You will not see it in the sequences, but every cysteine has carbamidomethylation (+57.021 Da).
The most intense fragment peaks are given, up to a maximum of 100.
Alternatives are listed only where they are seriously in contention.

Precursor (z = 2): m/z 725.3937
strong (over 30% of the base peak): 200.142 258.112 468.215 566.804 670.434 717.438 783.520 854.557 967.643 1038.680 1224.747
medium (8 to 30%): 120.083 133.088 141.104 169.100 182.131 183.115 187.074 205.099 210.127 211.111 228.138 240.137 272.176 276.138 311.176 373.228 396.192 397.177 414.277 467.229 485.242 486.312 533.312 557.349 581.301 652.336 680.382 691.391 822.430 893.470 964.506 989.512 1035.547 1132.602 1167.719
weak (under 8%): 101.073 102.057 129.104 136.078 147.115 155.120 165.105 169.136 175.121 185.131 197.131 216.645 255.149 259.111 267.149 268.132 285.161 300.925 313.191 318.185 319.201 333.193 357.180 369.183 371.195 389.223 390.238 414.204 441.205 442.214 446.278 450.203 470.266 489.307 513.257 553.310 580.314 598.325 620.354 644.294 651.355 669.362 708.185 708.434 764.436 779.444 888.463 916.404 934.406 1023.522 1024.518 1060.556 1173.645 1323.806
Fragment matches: imm(F) = 120.083; y1-H2O = 129.104; y1 = 147.115; y2-H2O = 200.142; b2 = 205.099; b3 = 318.185; y3 = 319.201; y4 = 390.238; y5 = 489.307; y12²⁺ = 566.804; y6 = 620.354; y7 = 691.391; y8 = 822.430; y9 = 893.470; y10 = 964.506; y11 = 1035.547; b11 = 1060.556; y12 = 1132.602
Sequence: FGLPAAAMAMVATAK
Match probability: 90%
Lower-ranked matches: nothing close
Precursor mass error: +14.4 ppm | Share of listed intensity explained: 20% | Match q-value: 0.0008 | Measured neutral mass: 1448.773 Da | Stretches of unproven order: F1-G2, T13-A14

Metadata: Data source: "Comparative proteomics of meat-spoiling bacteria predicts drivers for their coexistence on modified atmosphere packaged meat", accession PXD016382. Recorded for this sample: material: bacterial cells; medium: meat simulation medium; time: exponential growth phase. Protease used: trypsin. MS instrument: Q Exactive HF-X | fragmentation: HCD.